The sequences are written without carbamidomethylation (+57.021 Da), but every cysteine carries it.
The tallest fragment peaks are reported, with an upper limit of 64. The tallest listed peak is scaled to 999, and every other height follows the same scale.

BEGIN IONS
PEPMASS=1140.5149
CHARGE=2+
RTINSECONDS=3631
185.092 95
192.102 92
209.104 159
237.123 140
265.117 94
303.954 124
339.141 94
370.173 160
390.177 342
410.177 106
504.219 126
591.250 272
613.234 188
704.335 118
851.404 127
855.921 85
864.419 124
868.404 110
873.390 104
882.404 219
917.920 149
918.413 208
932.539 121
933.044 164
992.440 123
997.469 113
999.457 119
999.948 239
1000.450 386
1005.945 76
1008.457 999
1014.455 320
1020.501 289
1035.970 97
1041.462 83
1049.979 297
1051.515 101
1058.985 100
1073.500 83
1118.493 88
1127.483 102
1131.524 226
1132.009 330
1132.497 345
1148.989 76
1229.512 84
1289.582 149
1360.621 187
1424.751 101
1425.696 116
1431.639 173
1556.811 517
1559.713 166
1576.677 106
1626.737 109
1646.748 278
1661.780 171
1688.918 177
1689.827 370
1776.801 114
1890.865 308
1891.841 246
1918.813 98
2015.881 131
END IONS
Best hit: YTPSGQSGAAASESLFISNHAY and a sodium ion in place of a proton (+21.982 Da), position not fixed by the fragments
Match confidence: 90%
Other candidates: n/a
Source protein: Fructose-bisphosphate aldolase A (Aldoa, P05064); Location: 343-364; Taxon: Mus musculus; Precursor neutral mass: 2279.015 Da
Identified fragments:
* 390.177 = y3
* 504.219 = y4
* 591.250 = y5
* 704.335 = y6
* 851.404 = y7
* 1051.515 = y9
* 1289.582 = y11
* 1360.621 = y12
* 1431.639 = y13
* 1559.713 = y15
* 1646.748 = y16
* 2015.881 = y20
* 1008.457 = y20^2+
* 1058.985 = y21^2+
* 265.117 = b2
* 1229.512 = b13
* 1576.677 = b16
* 1776.801 = b18
* 1890.865 = b19
* 1014.455 = b20^2+
* 1049.979 = b21^2+
* 999.457 = y20-H2O^2+
* 999.948 = y20-NH3^2+
* 1005.945 = b20-NH3^2+
* 1041.462 = b21-NH3^2+
* 237.123 = a2
* 1131.524 = prec-H2O^2+
* 1132.009 = prec-NH3^2+
* 185.092 = internal-PS
* 209.104 = internal-HA
* 339.141 = internal-SNH
* 370.173 = internal-PSGQ
* 410.177 = internal-SNHA
* 1000.450 = y20-NH3^2+ isotope

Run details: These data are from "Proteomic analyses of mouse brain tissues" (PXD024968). The sample derives from Mus musculus. Enzyme used for proteolysis: trypsin. Acquired on Q Exactive HF with HCD.